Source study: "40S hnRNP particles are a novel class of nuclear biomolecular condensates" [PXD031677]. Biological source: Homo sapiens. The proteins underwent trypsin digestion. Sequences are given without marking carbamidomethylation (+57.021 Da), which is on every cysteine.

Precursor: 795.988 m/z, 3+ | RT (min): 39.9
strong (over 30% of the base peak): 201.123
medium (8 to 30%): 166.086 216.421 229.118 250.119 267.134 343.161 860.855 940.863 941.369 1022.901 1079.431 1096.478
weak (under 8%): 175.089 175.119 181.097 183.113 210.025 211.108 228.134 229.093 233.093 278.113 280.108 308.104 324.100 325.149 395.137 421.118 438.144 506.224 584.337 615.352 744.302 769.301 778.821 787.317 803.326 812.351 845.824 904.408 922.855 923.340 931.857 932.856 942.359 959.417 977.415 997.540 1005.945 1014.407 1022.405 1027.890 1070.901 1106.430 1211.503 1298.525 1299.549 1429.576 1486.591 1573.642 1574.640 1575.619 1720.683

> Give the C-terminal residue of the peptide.
Phenylalanine (F)

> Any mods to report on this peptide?
No, nothing to report.

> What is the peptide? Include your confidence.
DLNYCFSGMSDHRYGDGGSTF
Match probability: 99%

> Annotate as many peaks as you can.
{"166.09": "y1", "267.13": "y2", "803.33": "y8", "959.42": "y9", "1096.48": "y10", "1211.50": "y11", "1298.53": "y12", "1429.58": "y13", "1486.59": "y14", "1573.64": "y15", "787.32": "y15^2", "1720.68": "y16", "860.86": "y16^2", "940.86": "y17^2", "1022.41": "y18^2", "1079.43": "y19^2", "229.12": "b2", "343.16": "b3", "506.22": "b4", "778.82": "y15-NH3^2", "931.86": "y17-H2O^2", "1070.90": "y19-NH3^2", "211.11": "b2-H2O", "325.15": "b3-H2O", "201.12": "a2", "228.13": "int. LN", "250.12": "int. NY-CO", "278.11": "int. NY", "280.11": "int. CF-CO", "308.10": "int. CF", "324.10": "int. YC", "395.14": "int. CFS", "438.14": "int. NYC", "941.37": "y17^2 13C", "1022.90": "y18^2 13C", "1574.64": "y15 13C"}

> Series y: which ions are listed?
y1, y2, y8, y9, y10, y11, y12, y13, y14, y15, y16, y17, y18 and y19.